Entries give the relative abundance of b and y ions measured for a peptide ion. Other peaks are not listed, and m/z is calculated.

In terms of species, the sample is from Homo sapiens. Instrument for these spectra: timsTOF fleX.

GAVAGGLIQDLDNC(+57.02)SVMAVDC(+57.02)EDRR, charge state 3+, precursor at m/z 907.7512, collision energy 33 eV
425.677 | 92 <y6(2+)>; 526.298 | 66 <b7>; 863.851 | 100 <y14(2+)>; 882.468 | 53 <b10>; 920.393 | 75 <y15(2+)>;
977.906 | 61 <y16(2+)>; 1041.936 | 26 <y17(2+)>; 1098.478 | 52 <y18(2+)>

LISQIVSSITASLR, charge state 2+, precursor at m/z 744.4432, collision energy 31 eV
288.203 | 11 <y2>; 314.207 | 11 <b3>; 375.235 | 29 <y3>; 442.266 | 37 <b4>; 446.272 | 24 <y4>;
547.320 | 48 <y5>; 555.350 | 51 <b5>; 654.419 | 39 <b6>; 660.404 | 32 <y6>; 741.451 | 30 <b7>;
747.436 | 55 <y7>; 828.483 | 19 <b8>; 834.468 | 81 <y8>; 933.536 | 100 <y9>; 941.567 | 17 <b9>;
1042.614 | 10 <b10>; 1046.620 | 30 <y10>; 1113.651 | 14 <b11>; 1174.679 | 8 <y11>; 1261.711 | 37 <y12>

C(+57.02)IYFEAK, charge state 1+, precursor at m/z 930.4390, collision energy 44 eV
437.185 | 58 <b3>; 494.261 | 78 <y4>; 657.324 | 48 <y5>; 713.296 | 100 <b5>; 770.408 | 25 <y6>;
784.333 | 46 <b6>

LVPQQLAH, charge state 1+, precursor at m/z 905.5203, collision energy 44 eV
438.271 | 44 <b4>; 468.257 | 69 <y4>; 596.315 | 76 <y5>; 679.414 | 44 <b6>; 693.368 | 100 <y6>;
750.451 | 23 <b7>

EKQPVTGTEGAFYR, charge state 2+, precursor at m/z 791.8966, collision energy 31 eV
258.145 | 76 <b2>; 386.203 | 100 <b3>; 683.372 | 53 <b6>; 900.421 | 83 <y8>; 1001.469 | 16 <y9>;
1100.537 | 30 <y10>; 1197.590 | 49 <y11>; 1325.648 | 16 <y12>

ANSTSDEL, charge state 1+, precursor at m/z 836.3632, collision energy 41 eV
374.167 | 38 <b4>; 461.199 | 37 <b5>; 564.251 | 52 <y5>; 576.226 | 100 <b6>; 651.283 | 35 <y6>;
705.269 | 40 <b7>

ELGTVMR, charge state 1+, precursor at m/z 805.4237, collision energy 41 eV
306.159 | 52 <y2>; 401.203 | 100 <b4>; 405.228 | 73 <y3>; 500.271 | 69 <b5>; 506.276 | 90 <y4>;
676.381 | 67 <y6>

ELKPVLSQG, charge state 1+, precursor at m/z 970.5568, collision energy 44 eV
291.130 | 48 <y3>; 371.229 | 54 <b3>; 468.282 | 42 <b4>; 567.350 | 36 <b5>; 600.335 | 100 <y6>;
680.434 | 41 <b6>; 728.430 | 41 <y7>; 767.466 | 53 <b7>; 841.514 | 44 <y8>; 895.525 | 6 <b8>

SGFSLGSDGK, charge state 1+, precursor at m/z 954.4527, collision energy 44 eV
463.215 | 29 <y5>; 576.299 | 100 <y6>; 663.331 | 56 <y7>; 751.326 | 60 <b8>; 867.421 | 52 <y9>